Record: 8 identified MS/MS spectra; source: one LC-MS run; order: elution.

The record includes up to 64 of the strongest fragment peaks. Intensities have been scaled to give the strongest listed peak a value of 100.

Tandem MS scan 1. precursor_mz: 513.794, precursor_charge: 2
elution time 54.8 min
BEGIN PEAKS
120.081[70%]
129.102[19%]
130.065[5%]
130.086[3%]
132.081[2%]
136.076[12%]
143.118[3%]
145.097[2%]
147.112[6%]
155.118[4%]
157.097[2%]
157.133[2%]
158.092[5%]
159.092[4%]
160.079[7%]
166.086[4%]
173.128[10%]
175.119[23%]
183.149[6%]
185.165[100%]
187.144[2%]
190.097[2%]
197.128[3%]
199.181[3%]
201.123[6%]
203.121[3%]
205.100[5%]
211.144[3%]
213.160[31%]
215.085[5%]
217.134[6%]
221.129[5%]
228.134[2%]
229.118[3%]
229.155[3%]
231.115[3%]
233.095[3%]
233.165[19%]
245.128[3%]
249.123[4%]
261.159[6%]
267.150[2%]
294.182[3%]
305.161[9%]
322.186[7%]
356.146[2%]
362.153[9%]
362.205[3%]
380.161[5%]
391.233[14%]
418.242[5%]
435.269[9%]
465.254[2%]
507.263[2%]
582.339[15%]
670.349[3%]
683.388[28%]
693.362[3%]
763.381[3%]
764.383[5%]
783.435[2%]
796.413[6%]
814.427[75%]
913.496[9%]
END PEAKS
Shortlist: {"LVMTFLFR": 0.99}
Elemental formula: C50H79N11O10S
From protein: Peroxisomal membrane protein 4 (Pxmp4, Q9JJW0)
Measured neutral mass: 1025.573 Da
Peak labels:
BEGIN PEAKS
120.081[70%] "imm(F)"
129.102[19%] "?"
130.065[5%] "?"
130.086[3%] "?"
132.081[2%] "?"
136.076[12%] "?"
143.118[3%] "?"
145.097[2%] "?"
147.112[6%] "?"
155.118[4%] "?"
157.097[2%] "?"
157.133[2%] "?"
158.092[5%] "y1-NH3"
159.092[4%] "?"
160.079[7%] "?"
166.086[4%] "?"
173.128[10%] "?"
175.119[23%] "y1"
183.149[6%] "?"
185.165[100%] "a2"
187.144[2%] "?"
190.097[2%] "?"
197.128[3%] "?"
199.181[3%] "?"
201.123[6%] "?"
203.121[3%] "int. VM-CO"
205.100[5%] "int. MT-CO"
211.144[3%] "?"
213.160[31%] "b2"
215.085[5%] "int. MT-H2O"
217.134[6%] "?"
221.129[5%] "int. TF-CO"
228.134[2%] "?"
229.118[3%] "?"
229.155[3%] "?"
231.115[3%] "int. VM"
233.095[3%] "int. MT"
233.165[19%] "int. FL-CO"
245.128[3%] "?"
249.123[4%] "int. TF"
261.159[6%] "int. FL"
267.150[2%] "?"
294.182[3%] "?"
305.161[9%] "y2-NH3"
322.186[7%] "y2"
356.146[2%] "?"
362.153[9%] "int. MTF-H2O"
362.205[3%] "int. TFL"
380.161[5%] "int. MTF"
391.233[14%] "?"
418.242[5%] "y3-NH3"
435.269[9%] "y3"
465.254[2%] "?"
507.263[2%] "?"
582.339[15%] "y4"
670.349[3%] "?"
683.388[28%] "y5"
693.362[3%] "?"
763.381[3%] "?"
764.383[5%] "?"
783.435[2%] "?"
796.413[6%] "y6-H2O"
814.427[75%] "y6"
913.496[9%] "y7"
END PEAKS

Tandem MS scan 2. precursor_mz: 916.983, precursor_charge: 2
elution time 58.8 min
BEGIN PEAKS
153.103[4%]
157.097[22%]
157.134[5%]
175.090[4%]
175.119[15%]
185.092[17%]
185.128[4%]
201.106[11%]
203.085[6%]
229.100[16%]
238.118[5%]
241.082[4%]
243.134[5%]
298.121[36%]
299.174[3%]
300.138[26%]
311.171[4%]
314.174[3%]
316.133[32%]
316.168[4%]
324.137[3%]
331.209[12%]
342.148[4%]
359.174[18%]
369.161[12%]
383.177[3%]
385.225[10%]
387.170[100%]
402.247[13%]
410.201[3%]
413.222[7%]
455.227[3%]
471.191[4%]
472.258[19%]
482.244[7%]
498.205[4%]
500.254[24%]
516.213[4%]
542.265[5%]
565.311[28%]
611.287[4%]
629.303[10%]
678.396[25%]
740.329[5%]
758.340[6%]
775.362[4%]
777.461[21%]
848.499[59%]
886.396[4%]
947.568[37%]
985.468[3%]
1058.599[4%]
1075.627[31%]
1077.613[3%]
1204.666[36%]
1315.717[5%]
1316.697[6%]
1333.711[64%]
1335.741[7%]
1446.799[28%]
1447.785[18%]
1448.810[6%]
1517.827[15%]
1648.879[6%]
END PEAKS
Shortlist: {"SPMAIEEQVAVIYAGVR": 0.99}
Elemental formula: C81H133N21O25S
From protein: ATP synthase F(1) complex subunit alpha, mitochondrial (Atp5f1a, Q03265)
Measured neutral mass: 1831.951 Da
Peak labels:
BEGIN PEAKS
153.103[4%] "?"
157.097[22%] "a2"
157.134[5%] "int. AI-CO"
175.090[4%] "int. MA-CO"
175.119[15%] "y1"
185.092[17%] "b2"
185.128[4%] "int. AI"
201.106[11%] "int. PM-CO"
203.085[6%] "int. MA"
229.100[16%] "int. PM"
238.118[5%] "?"
241.082[4%] "?"
243.134[5%] "int. IE"
298.121[36%] "b3-H2O"
299.174[3%] "int. QVA"
300.138[26%] "int. PMA"
311.171[4%] "?"
314.174[3%] "?"
316.133[32%] "b3"
316.168[4%] "int. MAI"
324.137[3%] "?"
331.209[12%] "y3"
342.148[4%] "?"
359.174[18%] "a4"
369.161[12%] "b4-H2O"
383.177[3%] "?"
385.225[10%] "?"
387.170[100%] "b4"
402.247[13%] "y4"
410.201[3%] "?"
413.222[7%] "int. PMAI"
455.227[3%] "?"
471.191[4%] "?"
472.258[19%] "a5"
482.244[7%] "b5-H2O"
498.205[4%] "?"
500.254[24%] "b5"
516.213[4%] "?"
542.265[5%] "int. PMAIE"
565.311[28%] "y5"
611.287[4%] "b6-H2O"
629.303[10%] "b6"
678.396[25%] "y6"
740.329[5%] "b7-H2O"
758.340[6%] "b7"
775.362[4%] "?"
777.461[21%] "y7"
848.499[59%] "y8"
886.396[4%] "b8"
947.568[37%] "y9"
985.468[3%] "b9"
1058.599[4%] "y10-NH3"
1075.627[31%] "y10"
1077.613[3%] "?"
1204.666[36%] "y11"
1315.717[5%] "?"
1316.697[6%] "y12-NH3"
1333.711[64%] "y12"
1335.741[7%] "?"
1446.799[28%] "y13"
1447.785[18%] "?"
1448.810[6%] "?"
1517.827[15%] "y14"
1648.879[6%] "y15"
END PEAKS

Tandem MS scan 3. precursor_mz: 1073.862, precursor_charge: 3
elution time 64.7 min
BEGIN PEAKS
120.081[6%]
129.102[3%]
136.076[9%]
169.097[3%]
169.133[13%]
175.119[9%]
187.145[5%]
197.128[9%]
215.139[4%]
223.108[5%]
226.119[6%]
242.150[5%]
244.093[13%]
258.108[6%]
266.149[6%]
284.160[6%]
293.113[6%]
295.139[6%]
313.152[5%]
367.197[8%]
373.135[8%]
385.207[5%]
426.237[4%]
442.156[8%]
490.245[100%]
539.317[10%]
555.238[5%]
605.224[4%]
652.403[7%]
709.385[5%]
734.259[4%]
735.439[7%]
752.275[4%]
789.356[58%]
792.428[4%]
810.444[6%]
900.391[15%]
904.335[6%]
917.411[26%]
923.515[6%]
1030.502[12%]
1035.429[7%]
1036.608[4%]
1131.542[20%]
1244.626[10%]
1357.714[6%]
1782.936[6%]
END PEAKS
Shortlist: {"DQESYETSIPVSTPAGSLLLTIQPSDPMSR": 0.90}
Elemental formula: C138H223N35O51S
From protein: Cadherin-16 (Cdh16, O88338)
Measured neutral mass: 3218.564 Da
Peak labels:
BEGIN PEAKS
120.081[6%] "?"
129.102[3%] "?"
136.076[9%] "imm(Y)"
169.097[3%] "int. PA"
169.133[13%] "int. PV-CO"
175.119[9%] "y1"
187.145[5%] "int. LT-CO"
197.128[9%] "int. PV"
215.139[4%] "int. LT"
223.108[5%] "?"
226.119[6%] "int. QP"
242.150[5%] "int. IQ"
244.093[13%] "b2"
258.108[6%] "int. QE"
266.149[6%] "int. PVS-H2O"
284.160[6%] "int. PVS"
293.113[6%] "int. YE"
295.139[6%] "int. QPS-H2O"
313.152[5%] "int. QPS"
367.197[8%] "?"
373.135[8%] "b3"
385.207[5%] "int. PVST"
426.237[4%] "int. IQPS"
442.156[8%] "b4-H2O"
490.245[100%] "y4"
539.317[10%] "int. PAGSLL"
555.238[5%] "?"
605.224[4%] "b5-H2O"
652.403[7%] "?"
709.385[5%] "?"
734.259[4%] "b6-H2O"
735.439[7%] "?"
752.275[4%] "b6"
789.356[58%] "y7"
792.428[4%] "?"
810.444[6%] "?"
900.391[15%] "y8-NH3"
904.335[6%] "?"
917.411[26%] "y8"
923.515[6%] "?"
1030.502[12%] "y9"
1035.429[7%] "b9-H2O"
1036.608[4%] "?"
1131.542[20%] "y10"
1244.626[10%] "y11"
1357.714[6%] "y12"
1782.936[6%] "y17"
END PEAKS

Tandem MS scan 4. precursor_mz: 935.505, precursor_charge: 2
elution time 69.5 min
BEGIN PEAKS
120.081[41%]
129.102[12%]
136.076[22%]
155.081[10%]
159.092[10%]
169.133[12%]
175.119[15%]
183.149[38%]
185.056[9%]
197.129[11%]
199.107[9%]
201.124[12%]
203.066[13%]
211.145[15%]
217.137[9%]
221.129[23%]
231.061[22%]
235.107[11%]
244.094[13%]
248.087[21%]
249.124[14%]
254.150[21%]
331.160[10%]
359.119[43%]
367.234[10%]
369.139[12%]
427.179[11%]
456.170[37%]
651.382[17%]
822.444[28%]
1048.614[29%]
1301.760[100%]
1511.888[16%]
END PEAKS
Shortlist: {"DDQPLPGVLLSLSGGVFR": 0.90}
Elemental formula: C84H136N22O26
From protein: BOS complex subunit NOMO1 (Nomo1, Q6GQT9)
Measured neutral mass: 1868.995 Da
Peak labels:
BEGIN PEAKS
120.081[41%] "imm(F)"
129.102[12%] "?"
136.076[22%] "?"
155.081[10%] "int. PG"
159.092[10%] "?"
169.133[12%] "?"
175.119[15%] "y1"
183.149[38%] "int. PL-CO"
185.056[9%] "?"
197.129[11%] "?"
199.107[9%] "?"
201.124[12%] "int. LS"
203.066[13%] "a2"
211.145[15%] "int. PL"
217.137[9%] "?"
221.129[23%] "?"
231.061[22%] "b2"
235.107[11%] "?"
244.094[13%] "int. DQ"
248.087[21%] "?"
249.124[14%] "?"
254.150[21%] "int. PGV"
331.160[10%] "?"
359.119[43%] "b3"
367.234[10%] "int. LPGV"
369.139[12%] "?"
427.179[11%] "?"
456.170[37%] "b4"
651.382[17%] "y13 2+"
822.444[28%] "y8"
1048.614[29%] "y10"
1301.760[100%] "y13"
1511.888[16%] "y15"
END PEAKS

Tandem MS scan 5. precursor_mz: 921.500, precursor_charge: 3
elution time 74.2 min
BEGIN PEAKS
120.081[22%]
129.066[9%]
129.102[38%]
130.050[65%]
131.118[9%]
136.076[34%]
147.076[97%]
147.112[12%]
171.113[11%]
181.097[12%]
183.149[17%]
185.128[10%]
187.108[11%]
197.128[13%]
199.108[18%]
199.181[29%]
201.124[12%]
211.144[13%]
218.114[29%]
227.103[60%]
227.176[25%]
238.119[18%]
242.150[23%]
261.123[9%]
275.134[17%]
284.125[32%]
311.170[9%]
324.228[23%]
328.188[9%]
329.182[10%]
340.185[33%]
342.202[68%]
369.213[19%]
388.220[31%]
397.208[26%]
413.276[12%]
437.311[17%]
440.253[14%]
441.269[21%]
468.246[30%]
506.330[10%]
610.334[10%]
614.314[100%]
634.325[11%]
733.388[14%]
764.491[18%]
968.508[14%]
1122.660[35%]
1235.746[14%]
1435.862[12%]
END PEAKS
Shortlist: {"LLDVPILLTEQYPEGLGPTVPELGAQ": 0.90}
Elemental formula: C127H204N28O40
From protein: Isochorismatase domain-containing protein 2A (Isoc2a, P85094)
Measured neutral mass: 2761.478 Da
Peak labels:
BEGIN PEAKS
120.081[22%] "?"
129.066[9%] "y1-H2O"
129.102[38%] "?"
130.050[65%] "y1-NH3"
131.118[9%] "?"
136.076[34%] "imm(Y)"
147.076[97%] "y1"
147.112[12%] "?"
171.113[11%] "int. GL"
181.097[12%] "int. PT-H2O"
183.149[17%] "int. PI-CO"
185.128[10%] "?"
187.108[11%] "?"
197.128[13%] "int. VP"
199.108[18%] "int. PT"
199.181[29%] "a2"
201.124[12%] "int. TV"
211.144[13%] "int. PI"
218.114[29%] "y2"
227.103[60%] "int. PE"
227.176[25%] "b2"
238.119[18%] "?"
242.150[23%] "int. LGA"
261.123[9%] "int. YP"
275.134[17%] "y3"
284.125[32%] "int. PEG"
311.170[9%] "?"
324.228[23%] "int. PIL"
328.188[9%] "int. LDV"
329.182[10%] "?"
340.185[33%] "int. PEL"
342.202[68%] "b3"
369.213[19%] "int. LGPT"
388.220[31%] "y4"
397.208[26%] "int. PEGL"
413.276[12%] "a4"
437.311[17%] "int. PILL"
440.253[14%] "?"
441.269[21%] "b4"
468.246[30%] "int. PELGA"
506.330[10%] "?"
610.334[10%] "?"
614.314[100%] "y6"
634.325[11%] "?"
733.388[14%] "?"
764.491[18%] "b7"
968.508[14%] "y10"
1122.660[35%] "?"
1235.746[14%] "?"
1435.862[12%] "?"
END PEAKS

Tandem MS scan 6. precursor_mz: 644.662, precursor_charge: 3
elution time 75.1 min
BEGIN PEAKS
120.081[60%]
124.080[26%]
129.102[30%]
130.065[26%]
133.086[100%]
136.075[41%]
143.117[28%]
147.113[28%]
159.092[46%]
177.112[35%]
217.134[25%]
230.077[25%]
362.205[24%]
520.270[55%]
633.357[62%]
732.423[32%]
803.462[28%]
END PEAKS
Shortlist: {"DNTLQEWLEAVLASSQK": 0.90}
Elemental formula: C84H134N22O30
From protein: Protein FAM151A (Fam151a, Q8QZW3)
Measured neutral mass: 1930.964 Da
Peak labels:
BEGIN PEAKS
120.081[60%] "?"
124.080[26%] "?"
129.102[30%] "y1-H2O"
130.065[26%] "?"
133.086[100%] "?"
136.075[41%] "?"
143.117[28%] "?"
147.113[28%] "y1"
159.092[46%] "imm(W)"
177.112[35%] "?"
217.134[25%] "?"
230.077[25%] "b2"
362.205[24%] "y3"
520.270[55%] "y5"
633.357[62%] "y6"
732.423[32%] "y7"
803.462[28%] "y8"
END PEAKS

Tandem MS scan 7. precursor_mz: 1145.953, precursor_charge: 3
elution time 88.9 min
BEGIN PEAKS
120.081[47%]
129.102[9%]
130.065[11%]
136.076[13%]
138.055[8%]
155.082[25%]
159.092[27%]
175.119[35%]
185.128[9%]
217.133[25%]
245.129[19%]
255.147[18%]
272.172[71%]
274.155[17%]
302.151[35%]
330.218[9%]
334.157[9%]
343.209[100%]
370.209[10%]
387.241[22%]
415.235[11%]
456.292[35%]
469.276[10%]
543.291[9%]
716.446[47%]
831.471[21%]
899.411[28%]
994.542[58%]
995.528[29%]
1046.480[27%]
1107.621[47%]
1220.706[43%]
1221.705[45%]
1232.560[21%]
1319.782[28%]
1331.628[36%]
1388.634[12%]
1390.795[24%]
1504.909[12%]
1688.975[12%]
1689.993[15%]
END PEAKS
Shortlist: {"NFSNHWIFWVGPFIGGALAVLIYDFILAPR at M+2": 0.99}
Elemental formula: C171H241N39O37
From protein: Aquaporin-1 (Aqp1, Q02013)
Measured neutral mass: 3434.837 Da (M+2 peak)
Peak labels:
BEGIN PEAKS
120.081[47%] "imm(F)"
129.102[9%] "?"
130.065[11%] "?"
136.076[13%] "imm(Y)"
138.055[8%] "?"
155.082[25%] "int. GP"
159.092[27%] "imm(W)"
175.119[35%] "y1"
185.128[9%] "int. AL"
217.133[25%] "int. PF-CO"
245.129[19%] "int. PF"
255.147[18%] "y2-NH3"
272.172[71%] "y2"
274.155[17%] "?"
302.151[35%] "int. GPF"
330.218[9%] "?"
334.157[9%] "int. FW"
343.209[100%] "y3"
370.209[10%] "?"
387.241[22%] "?"
415.235[11%] "int. GPFI"
456.292[35%] "y4"
469.276[10%] "?"
543.291[9%] "int. PFIGGA"
716.446[47%] "y6"
831.471[21%] "y7"
899.411[28%] "b7"
994.542[58%] "y8"
995.528[29%] "?"
1046.480[27%] "b8"
1107.621[47%] "y9"
1220.706[43%] "y10"
1221.705[45%] "y10 isotope"
1232.560[21%] "b9"
1319.782[28%] "y11"
1331.628[36%] "b10"
1388.634[12%] "?"
1390.795[24%] "y12"
1504.909[12%] "?"
1688.975[12%] "y16"
1689.993[15%] "y16 isotope"
END PEAKS

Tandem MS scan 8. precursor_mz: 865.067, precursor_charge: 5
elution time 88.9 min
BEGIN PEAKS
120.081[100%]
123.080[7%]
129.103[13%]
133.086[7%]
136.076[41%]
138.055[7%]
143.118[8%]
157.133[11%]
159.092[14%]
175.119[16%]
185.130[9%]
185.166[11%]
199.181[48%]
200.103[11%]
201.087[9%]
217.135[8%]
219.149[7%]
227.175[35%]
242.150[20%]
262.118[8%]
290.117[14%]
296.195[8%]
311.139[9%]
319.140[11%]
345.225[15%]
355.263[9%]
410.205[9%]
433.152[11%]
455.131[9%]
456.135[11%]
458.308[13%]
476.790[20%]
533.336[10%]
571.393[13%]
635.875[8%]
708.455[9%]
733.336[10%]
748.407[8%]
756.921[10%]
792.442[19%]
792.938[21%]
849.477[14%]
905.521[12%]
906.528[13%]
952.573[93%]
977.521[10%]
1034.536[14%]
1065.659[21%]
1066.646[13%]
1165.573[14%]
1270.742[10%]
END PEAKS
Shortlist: {"LISMAYGQIGMIQALGGFFTYFVILAENGFLPFHLLGIR at M+3": 0.85, "something else": 0.15}
Elemental formula: C208H313N47O49S2
From protein: Sodium/potassium-transporting ATPase subunit alpha-1 (Atp1a1, Q8VDN2)
Measured neutral mass: 4320.299 Da (M+3 peak)
Peak labels:
BEGIN PEAKS
120.081[100%] "imm(F)"
123.080[7%] "?"
129.103[13%] "?"
133.086[7%] "?"
136.076[41%] "imm(Y)"
138.055[7%] "?"
143.118[8%] "?"
157.133[11%] "int. AL-CO"
159.092[14%] "?"
175.119[16%] "y1"
185.130[9%] "int. AL"
185.166[11%] "?"
199.181[48%] "a2"
200.103[11%] "int. QA"
201.087[9%] "int. AE"
217.135[8%] "?"
219.149[7%] "?"
227.175[35%] "b2"
242.150[20%] "int. QI"
262.118[8%] "int. GGF"
290.117[14%] "int. SMA"
296.195[8%] "b3-H2O"
311.139[9%] "int. YF"
319.140[11%] "int. NGF"
345.225[15%] "y3"
355.263[9%] "?"
410.205[9%] "int. YFV"
433.152[11%] "?"
455.131[9%] "?"
456.135[11%] "?"
458.308[13%] "y4"
476.790[20%] "y8 2+"
533.336[10%] "y9 2+"
571.393[13%] "y5"
635.875[8%] "?"
708.455[9%] "y6"
733.336[10%] "?"
748.407[8%] "y13-NH3 2+"
756.921[10%] "y13 2+"
792.442[19%] "y14 2+"
792.938[21%] "y14 2+ isotope"
849.477[14%] "?"
905.521[12%] "y16 2+"
906.528[13%] "?"
952.573[93%] "y8"
977.521[10%] "b9"
1034.536[14%] "b10"
1065.659[21%] "y9"
1066.646[13%] "?"
1165.573[14%] "b11"
1270.742[10%] "?"
END PEAKS

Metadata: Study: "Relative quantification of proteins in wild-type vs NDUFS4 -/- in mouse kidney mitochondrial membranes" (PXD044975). Sample source (organism): Mus musculus. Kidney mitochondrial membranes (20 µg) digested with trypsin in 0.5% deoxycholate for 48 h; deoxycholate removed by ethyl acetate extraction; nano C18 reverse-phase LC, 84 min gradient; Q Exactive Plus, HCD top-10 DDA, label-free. The sample: material: kidney mitochondrial membranes; genotype: wild type; health: healthy; time: age 4-5 weeks. The proteins underwent trypsin digestion. Dissociation method: HCD.